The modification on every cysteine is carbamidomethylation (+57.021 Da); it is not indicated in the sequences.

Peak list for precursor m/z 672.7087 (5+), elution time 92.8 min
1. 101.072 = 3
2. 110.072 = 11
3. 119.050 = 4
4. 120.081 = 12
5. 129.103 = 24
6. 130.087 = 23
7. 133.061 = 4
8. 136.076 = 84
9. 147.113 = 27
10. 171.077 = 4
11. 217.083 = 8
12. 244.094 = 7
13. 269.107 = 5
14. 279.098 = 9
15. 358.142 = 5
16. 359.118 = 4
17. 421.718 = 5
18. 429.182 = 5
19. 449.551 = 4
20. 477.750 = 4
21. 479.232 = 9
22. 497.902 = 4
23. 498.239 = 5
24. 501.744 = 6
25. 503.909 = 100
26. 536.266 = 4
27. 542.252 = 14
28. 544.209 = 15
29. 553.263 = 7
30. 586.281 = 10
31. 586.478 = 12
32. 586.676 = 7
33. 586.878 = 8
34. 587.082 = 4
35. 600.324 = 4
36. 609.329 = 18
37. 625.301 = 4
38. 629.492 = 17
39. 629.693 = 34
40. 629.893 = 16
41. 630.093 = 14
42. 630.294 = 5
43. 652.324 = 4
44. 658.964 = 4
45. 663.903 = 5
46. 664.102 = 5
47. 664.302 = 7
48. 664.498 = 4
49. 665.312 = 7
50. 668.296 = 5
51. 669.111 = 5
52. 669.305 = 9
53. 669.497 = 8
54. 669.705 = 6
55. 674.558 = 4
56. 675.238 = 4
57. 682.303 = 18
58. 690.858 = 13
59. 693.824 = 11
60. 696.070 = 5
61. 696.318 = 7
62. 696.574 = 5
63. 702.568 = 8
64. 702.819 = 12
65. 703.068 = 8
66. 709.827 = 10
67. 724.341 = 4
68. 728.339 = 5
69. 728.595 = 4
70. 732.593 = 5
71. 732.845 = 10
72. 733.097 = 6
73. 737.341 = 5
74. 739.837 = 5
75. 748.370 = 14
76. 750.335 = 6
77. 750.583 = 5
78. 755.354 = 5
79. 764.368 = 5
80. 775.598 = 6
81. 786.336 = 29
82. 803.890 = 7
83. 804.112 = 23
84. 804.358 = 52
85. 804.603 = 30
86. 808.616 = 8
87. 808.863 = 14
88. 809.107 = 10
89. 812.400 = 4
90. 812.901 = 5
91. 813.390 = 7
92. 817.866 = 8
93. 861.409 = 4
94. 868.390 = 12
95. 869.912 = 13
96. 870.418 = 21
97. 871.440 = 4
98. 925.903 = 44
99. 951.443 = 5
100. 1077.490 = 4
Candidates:
  TDTDWRARPATDSFDDYPPRRGDDSFGDK	high
Mods: none; Precursor error: +5.8 ppm; From protein: Eukaryotic translation initiation factor 4B (EIF4B, P23588); Position in protein: 195-223; Protein's organism: Homo sapiens
Ions assigned: 147.113 y1+ +K, 553.263 y5+, 668.296 y6+ +D, 625.301 y11++, 449.551 y12+++ +P, 755.354 y13++ +Y, 503.909 y13+++, 542.252 y14+++ +D, 629.492 y27^5, 217.083 b2+ +TD, 501.744 b8++, 693.824 b12++, 737.341 b13++ +S, 868.390 b15++ +FD, 925.903 b16++ +D, 129.103 y1-H2O+, 130.087 y1-NH3+, 665.312 y12-NH3++, 804.358 y14-NH3++, 728.339 b13-H2O++, 669.111 p-H2O^5, 669.305 p-NH3^5, 120.081 immonium F, 136.076 immonium Y, 629.693 y27^5 isotope, 629.893 y27^5 2nd isotope, 630.093 y27^5 3rd isotope

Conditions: The sample was obtained from Homo sapiens. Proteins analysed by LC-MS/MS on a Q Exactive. Sample conditions: method: Q Exactive, LC-MS/MS. Protease: trypsin. Which fragmentation method? HCD.